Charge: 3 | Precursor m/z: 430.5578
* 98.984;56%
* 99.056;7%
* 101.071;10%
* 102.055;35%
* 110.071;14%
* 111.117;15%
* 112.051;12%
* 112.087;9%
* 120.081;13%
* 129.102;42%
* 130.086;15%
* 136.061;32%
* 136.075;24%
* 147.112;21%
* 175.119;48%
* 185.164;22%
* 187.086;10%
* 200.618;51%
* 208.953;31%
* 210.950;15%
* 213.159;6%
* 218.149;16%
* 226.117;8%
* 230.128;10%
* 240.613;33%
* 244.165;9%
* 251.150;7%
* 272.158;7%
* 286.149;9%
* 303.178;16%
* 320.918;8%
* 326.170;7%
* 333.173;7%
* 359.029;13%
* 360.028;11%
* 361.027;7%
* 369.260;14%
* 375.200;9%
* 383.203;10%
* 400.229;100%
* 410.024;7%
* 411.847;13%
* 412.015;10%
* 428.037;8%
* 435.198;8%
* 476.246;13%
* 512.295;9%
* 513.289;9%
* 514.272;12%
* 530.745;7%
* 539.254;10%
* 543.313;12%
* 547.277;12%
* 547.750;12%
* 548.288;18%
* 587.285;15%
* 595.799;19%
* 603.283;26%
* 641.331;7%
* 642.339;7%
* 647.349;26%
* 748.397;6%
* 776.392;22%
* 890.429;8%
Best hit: VLRYDENPQR (99%)
Molecular formula: C55H88N18O18
Mass error: -0.6 ppm
Cleavages seen: 8 of 9
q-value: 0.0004
Taxon: Caulobacter vibrioides
Order taken from the database: Y4-D5
Peak labels: y3 (400.229) | y3^2+ (200.618) | y1 (175.119) | imm(E) (102.055) | b5 (647.349) | imm(Y) (136.075) | b6 (776.392) | a2 (185.164) | y9^2+ (595.799) | y2 (303.178) | y9-17^2+ (587.285) | b3 (369.260) | y4 (514.272) | imm(Q) (101.071) | y8^2+ (539.254) | y3-17 (383.203) | imm(R-17) (112.087) | y2-17 (286.149) | int(RYD) (435.198) | b7 (890.429) | y8-17^2+ (530.745) | b2 (213.159) | a6 (748.397)

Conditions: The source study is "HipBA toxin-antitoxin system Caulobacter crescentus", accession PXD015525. The sample material stems from Caulobacter vibrioides NA1000. Sample conditions: strain: NA1000; material: cells; genotype: wild type; time: exponential phase; medium: PYE; extract: SCX fraction, IMAC phosphopeptide enrichment. Proteins were subjected to digestion with trypsin. MS instrument: Q Exactive | fragmentation: HCD.